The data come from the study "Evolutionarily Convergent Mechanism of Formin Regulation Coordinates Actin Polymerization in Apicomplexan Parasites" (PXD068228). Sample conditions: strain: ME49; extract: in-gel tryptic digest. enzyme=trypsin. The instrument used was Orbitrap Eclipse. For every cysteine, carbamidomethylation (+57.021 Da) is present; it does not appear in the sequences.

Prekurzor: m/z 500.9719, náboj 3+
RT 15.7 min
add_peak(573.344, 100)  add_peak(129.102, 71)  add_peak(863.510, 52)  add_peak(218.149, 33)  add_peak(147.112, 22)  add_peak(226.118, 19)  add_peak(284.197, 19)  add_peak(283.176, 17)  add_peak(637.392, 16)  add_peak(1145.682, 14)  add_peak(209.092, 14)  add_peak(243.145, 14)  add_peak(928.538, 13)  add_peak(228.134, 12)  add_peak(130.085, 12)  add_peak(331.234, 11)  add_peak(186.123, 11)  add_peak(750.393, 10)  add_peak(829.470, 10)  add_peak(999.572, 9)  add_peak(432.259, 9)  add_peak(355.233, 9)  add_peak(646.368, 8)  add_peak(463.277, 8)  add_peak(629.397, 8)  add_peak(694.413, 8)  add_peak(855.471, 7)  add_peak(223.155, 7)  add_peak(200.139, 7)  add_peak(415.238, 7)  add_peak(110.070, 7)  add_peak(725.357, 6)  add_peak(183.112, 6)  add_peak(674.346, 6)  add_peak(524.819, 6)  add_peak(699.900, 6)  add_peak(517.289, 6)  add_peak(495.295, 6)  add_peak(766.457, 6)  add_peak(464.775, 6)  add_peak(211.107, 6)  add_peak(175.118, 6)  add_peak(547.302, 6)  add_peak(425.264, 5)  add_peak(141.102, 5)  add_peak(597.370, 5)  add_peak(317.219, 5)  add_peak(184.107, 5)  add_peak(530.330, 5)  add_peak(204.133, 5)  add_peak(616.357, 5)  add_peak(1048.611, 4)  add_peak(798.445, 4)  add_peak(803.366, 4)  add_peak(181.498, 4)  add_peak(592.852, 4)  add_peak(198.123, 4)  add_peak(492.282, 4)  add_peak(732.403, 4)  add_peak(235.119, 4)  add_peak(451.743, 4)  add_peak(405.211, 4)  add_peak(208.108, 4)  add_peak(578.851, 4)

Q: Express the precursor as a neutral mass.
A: 1499.894 Da; that is (m/z − 1.00728) times 3.

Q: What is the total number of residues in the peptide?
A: The peptide is 14 residues long.

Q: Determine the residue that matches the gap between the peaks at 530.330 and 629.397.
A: The residue matching the gap of 99.067 is valine (V), residue mass 99.068.

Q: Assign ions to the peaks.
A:
147.112  y1
218.149  y2
317.219  y3
530.330  y5
629.397  y6
766.457  y7
863.510  y8
432.259  y8(2+)
524.819  y10(2+)
1145.682  y11
573.344  y11(2+)
637.392  y12(2+)
425.264  y12(3+)
694.413  y13(2+)
463.277  y13(3+)
228.134  b2
592.852  b11(2+)
129.102  y1-18
130.085  y1-17
211.107  b2-17
200.139  a2
495.295  parent-17(3+)
186.123  internal GK
235.119  internal PH
243.145  internal NK
283.176  internal KPG
517.289  internal PGKPH
547.302  internal PHVNV
616.357  internal PGKPHV
646.368  internal PHVNVV
110.070  H immonium

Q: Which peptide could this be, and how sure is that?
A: INKPGKPHVNVVAK, probability 0.99